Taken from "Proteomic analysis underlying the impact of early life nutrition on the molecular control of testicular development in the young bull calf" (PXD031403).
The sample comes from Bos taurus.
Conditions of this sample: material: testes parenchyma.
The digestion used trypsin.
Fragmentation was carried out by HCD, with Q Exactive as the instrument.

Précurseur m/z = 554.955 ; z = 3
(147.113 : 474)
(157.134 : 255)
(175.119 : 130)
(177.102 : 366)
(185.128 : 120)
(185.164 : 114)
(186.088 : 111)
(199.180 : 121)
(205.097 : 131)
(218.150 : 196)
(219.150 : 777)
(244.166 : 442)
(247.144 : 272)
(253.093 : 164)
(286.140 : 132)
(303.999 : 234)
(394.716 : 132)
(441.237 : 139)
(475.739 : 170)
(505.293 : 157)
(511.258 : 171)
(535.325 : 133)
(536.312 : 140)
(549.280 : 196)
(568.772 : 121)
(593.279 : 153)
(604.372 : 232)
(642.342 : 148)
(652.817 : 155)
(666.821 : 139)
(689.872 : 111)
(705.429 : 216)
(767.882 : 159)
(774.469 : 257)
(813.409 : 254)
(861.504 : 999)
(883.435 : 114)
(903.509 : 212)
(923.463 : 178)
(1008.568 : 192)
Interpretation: KGDLLN(+0.98)AHYDGFLAK
Conf.: near certain, 99%
Other possibilities: n/a
Modified residues: deamidation on N6; Chemical formula: C76H115N19O23; Explained intensity: 27%; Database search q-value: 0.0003; Protein match: peptidylprolyl isomerase (FKBP7, F6RD06); Protein positions: 52-66; Taxon: Bos taurus; Observed mass: 1661.843 Da
What each peak is:
- y1, 147.11
- y7, 813.41
- y2, 218.15
- parent-17^3, 549.28
- y9^2, 511.26
- y8^2, 475.74
- y14^2, 767.88
- b11^2, 593.28
- b6, 642.34
- b12^2, 666.82
- y5, 535.33
- internal GDL, 286.14
- y10^2, 568.77